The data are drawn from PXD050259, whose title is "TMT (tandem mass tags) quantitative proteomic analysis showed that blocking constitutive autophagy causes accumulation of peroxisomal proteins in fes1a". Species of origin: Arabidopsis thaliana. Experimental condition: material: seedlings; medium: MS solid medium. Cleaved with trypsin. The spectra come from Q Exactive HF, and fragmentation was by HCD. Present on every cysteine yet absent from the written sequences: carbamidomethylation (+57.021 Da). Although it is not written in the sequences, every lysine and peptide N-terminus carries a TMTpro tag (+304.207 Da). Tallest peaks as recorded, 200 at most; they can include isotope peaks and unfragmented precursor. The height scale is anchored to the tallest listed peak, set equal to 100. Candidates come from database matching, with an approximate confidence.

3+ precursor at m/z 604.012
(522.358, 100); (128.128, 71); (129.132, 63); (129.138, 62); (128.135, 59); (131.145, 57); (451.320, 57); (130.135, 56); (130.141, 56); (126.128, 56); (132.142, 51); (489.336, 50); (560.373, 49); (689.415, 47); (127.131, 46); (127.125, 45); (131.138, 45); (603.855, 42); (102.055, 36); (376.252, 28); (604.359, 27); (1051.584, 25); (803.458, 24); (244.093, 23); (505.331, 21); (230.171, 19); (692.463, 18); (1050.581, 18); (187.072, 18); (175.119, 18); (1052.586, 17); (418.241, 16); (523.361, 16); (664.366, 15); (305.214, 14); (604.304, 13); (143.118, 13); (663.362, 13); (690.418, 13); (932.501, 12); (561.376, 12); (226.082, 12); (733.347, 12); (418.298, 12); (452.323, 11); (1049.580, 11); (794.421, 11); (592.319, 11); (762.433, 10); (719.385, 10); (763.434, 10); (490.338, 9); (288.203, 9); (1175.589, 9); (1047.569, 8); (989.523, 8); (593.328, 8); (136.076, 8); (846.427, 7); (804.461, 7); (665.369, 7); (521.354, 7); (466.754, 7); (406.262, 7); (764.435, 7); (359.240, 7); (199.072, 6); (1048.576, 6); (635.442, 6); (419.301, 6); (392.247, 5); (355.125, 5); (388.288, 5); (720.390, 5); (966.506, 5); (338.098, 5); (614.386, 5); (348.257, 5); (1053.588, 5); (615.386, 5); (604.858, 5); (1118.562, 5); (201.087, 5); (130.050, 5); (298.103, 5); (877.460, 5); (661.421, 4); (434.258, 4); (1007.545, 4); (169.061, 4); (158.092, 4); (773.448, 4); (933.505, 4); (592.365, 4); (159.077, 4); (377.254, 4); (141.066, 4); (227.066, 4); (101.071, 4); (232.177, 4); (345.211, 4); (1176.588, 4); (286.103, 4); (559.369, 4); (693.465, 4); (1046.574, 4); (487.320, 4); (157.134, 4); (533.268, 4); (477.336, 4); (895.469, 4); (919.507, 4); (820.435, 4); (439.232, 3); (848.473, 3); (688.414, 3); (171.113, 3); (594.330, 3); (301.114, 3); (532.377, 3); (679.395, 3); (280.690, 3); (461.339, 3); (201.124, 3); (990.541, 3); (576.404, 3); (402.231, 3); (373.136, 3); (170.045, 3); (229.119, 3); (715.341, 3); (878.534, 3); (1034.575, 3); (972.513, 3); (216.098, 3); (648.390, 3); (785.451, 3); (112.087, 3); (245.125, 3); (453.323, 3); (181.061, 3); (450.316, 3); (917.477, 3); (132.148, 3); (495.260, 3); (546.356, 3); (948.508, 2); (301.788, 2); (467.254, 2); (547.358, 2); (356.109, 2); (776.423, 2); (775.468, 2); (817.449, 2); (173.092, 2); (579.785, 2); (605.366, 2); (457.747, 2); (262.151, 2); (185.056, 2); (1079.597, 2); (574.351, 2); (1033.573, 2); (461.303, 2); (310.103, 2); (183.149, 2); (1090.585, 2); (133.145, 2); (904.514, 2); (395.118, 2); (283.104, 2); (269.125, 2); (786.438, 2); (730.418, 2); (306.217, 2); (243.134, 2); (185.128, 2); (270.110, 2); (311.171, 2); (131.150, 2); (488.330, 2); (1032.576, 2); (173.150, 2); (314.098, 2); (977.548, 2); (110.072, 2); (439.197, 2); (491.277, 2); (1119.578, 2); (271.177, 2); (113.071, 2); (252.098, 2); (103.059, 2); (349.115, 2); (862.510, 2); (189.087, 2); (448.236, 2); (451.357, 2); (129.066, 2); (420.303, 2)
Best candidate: ALAENEGEGIAK, likely, 65% or ALAENEGEGLAK, unlikely, 35%
Neutral mass: 1809.014 Da
Fragment ions (first sequence): 522.358 y2, 128.128 reporter, 129.132 reporter, 129.138 reporter, 128.135 reporter, 131.145 reporter, 451.320 y1, 130.135 reporter, 130.141 reporter, 126.128 reporter, 132.142 reporter, 489.336 b2, 560.373 b3, 689.415 b4, 127.131 reporter, 127.125 reporter, 131.138 reporter, 102.055 imm. E, 376.252 b1, 803.458 b5, 244.093 int(EN), 505.331 y2-17, 692.463 y4, 187.072 int(EG), 523.361 y2 isotope, 305.214 tag ion, 143.118 int(GI-28), 690.418 b4 isotope, 932.501 b6, 561.376 b3 isotope, 226.082 int(EN-18), 452.323 y1 isotope, 490.338 b2 isotope, 1175.589 b9, 989.523 b7, 804.461 b5 isotope, 635.442 y3, 355.125 int(ENE-18), 348.257 a1, 1118.562 b8, 201.087 int(AE), 661.421 a4, 169.061 int(EG-18), 933.505 b6 isotope, 159.077 int(EG-28), 377.254 b1 isotope, 1176.588 b9 isotope, 693.465 y4 isotope, 157.134 int(LA-28), 171.113 int(GI), 301.114 int(NEG), 532.377 a3, 461.339 a2, 990.541 y7-17, 373.136 int(ENE), 878.534 y6, 216.098 int(EN-28), 785.451 b5-18, 453.323 y1 2nd isotope, 132.148 reporter, 775.468 a5, 173.092 int(AE-28), 133.145 reporter, 283.104 int(NEG-18), 786.438 b5-17, 306.217 tag ion isotope, 185.128 int(LA), 131.150 reporter, 103.059 imm. E isotope
Looks chimeric with: SLSSDTALEADGVSR/3 at m/z 604.65, with 175.119 y1, 262.151 y2, 418.241 y4, 533.268 y5, 592.365 b3, 604.304 y6, 679.395 b4, 733.347 y7, 794.421 b5, 846.427 y8, 895.469 b6, 966.506 b7, 1079.597 b8